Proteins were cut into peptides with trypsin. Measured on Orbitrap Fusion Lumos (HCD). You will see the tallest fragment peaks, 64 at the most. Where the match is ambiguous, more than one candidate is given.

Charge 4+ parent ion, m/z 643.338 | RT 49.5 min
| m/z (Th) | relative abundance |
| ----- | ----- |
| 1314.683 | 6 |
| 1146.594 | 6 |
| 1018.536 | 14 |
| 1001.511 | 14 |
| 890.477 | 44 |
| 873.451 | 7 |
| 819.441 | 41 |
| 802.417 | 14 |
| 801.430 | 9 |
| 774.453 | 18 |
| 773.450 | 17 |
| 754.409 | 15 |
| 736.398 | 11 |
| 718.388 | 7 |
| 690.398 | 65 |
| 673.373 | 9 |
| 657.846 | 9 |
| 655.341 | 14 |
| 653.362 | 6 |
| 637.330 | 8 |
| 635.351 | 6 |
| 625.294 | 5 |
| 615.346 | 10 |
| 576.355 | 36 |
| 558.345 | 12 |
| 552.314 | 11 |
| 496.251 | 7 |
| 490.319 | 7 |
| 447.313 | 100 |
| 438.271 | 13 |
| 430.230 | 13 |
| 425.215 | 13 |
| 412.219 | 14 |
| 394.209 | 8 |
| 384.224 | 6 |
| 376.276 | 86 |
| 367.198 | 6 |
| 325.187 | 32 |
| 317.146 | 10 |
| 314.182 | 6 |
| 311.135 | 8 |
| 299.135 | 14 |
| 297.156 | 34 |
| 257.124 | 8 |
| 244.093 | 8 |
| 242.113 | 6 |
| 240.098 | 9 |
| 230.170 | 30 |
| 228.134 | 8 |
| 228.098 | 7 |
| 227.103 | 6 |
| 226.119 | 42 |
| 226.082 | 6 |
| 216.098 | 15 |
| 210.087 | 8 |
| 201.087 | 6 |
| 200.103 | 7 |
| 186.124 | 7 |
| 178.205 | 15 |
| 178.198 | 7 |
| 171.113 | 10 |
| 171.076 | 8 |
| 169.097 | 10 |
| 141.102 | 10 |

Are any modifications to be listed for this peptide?
Modified: yes (a TMT 6/10/11-plex tag on K23).

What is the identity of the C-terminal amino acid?
Lysine, written K.

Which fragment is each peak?
376.276 is y1 | 447.313 is y2 | 576.355 is y3 | 690.398 is y4 | 819.441 is y5 | 890.477 is y6 | 1018.536 is y7 | 1146.594 is y8 | 1314.683 is y10 | 657.846 is y10^2+ | 171.113 is b2 | 430.230 is b5 | 655.341 is b7 | 754.409 is b8 | 558.345 is y3-H2O | 673.373 is y4-NH3 | 801.430 is y5-H2O | 802.417 is y5-NH3 | 873.451 is y6-NH3 | 1001.511 is y7-NH3 | 412.219 is b5-H2O | 637.330 is b7-H2O | 736.398 is b8-H2O | 141.102 is internal AP-CO | 169.097 is internal AP | 200.103 is internal AQ | 201.087 is internal AE | 216.098 is internal NT | 226.082 is internal EN-H2O | 226.119 is internal PQ | 228.134 is internal QV | 244.093 is internal EN | 257.124 is internal QQ | 297.156 is internal APQ | 317.146 is internal GSTA | 325.187 is internal PQV | 425.215 is internal PAQQ | 438.271 is internal PQVL | 496.251 is internal PAQQA | 552.314 is internal PQVLN | 625.294 is internal PAQQAE | 653.362 is internal PQVLNT | 230.170 is intact tag

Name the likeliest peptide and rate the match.
LGSTAPQVLNTSSPAQQAENEAK[+229.1629]
Probability: 99%
Close rivals: none